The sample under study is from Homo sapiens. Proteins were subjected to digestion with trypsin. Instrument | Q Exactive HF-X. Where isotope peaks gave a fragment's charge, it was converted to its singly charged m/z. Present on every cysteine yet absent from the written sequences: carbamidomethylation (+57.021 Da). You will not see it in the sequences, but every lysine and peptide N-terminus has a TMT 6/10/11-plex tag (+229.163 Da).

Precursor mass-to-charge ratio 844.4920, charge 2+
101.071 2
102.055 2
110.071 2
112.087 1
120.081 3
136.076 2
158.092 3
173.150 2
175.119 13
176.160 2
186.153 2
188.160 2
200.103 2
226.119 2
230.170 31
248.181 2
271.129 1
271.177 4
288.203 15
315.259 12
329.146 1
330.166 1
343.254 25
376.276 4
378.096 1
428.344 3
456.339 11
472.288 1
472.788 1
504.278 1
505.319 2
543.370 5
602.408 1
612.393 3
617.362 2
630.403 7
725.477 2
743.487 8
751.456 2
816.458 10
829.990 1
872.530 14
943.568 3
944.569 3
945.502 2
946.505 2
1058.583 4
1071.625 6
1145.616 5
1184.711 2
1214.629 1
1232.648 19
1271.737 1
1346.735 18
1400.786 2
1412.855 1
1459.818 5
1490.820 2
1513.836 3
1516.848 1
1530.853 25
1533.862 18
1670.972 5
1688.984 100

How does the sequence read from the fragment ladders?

Precursor m/z = 844.4920, charge = 2+, neutral mass = 1686.969 Da.

From a start of water plus a proton (19.018), the y ions read from the C-terminal end:
y1 175.119: +156.101 = R
y2 288.203: +113.084 = L/I
y4 504.278: +216.075 = a gap (could be D + T, or E + S, in either order)
y5 617.362: +113.084 = L/I
y7 816.458: +199.096 = a gap (could be A + Q, in either order)
y8 945.502: +129.044 = E
y9 1058.583: +113.081 = L/I
y10 1145.616: +87.033 = S
y11 1232.648: +87.032 = S
From the last y ion to the intact peptide (MH+): 455.33 = a gap consistent with L/I + L/I, after taking off the terminal +229.16

b-ion ladder, read starting at the N-terminus, from a single proton (1.007):
b1 343.254: +342.247 = L/I with the terminal +229.16
b2 456.339: +113.085 = L/I
b3 543.370: +87.031 = S
b4 630.403: +87.033 = S
b5 743.487: +113.084 = L/I
b6 872.530: +129.043 = E
b7 943.568: +71.038 = A
b8 1071.625: +128.057 = Q
b9 1184.711: +113.086 = L/I
b10 1271.737: +87.026 = S
b11 1400.786: +129.049 = E
MH+ - H2O - last b ion: 269.18 = a gap (could be L/I + R, in either order)

We match the spectrum to LISSIEAQLSELR, calculated mass 1686.972 Da. The masses do not tell L from I, so that choice is not read from the ladders.

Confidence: near certain
Assignments: y1 (175.119), y2 (288.203), y4 (504.278), y5 (617.362), y7 (816.458), y8 (945.502), y9 (1058.583), y10 (1145.616), y11 (1232.648), b1 (343.254), b2 (456.339), b3 (543.370), b4 (630.403), b5 (743.487), b6 (872.530), b7 (943.568), b8 (1071.625), b9 (1184.711), b10 (1271.737), b11 (1400.786), y1-17 (158.092), y2-17 (271.177), y11-18 (1214.629), b4-18 (612.393), b5-18 (725.477), a1 (315.259), a2 (428.344), a4 (602.408), int. AQ (200.103), int. EAQ (329.146), int. SIE (330.166), Imm-Q (101.071), Imm-E (102.055), Imm-R-17 (112.087), whole tag (230.170), b7+i (944.569), y8+i (946.505)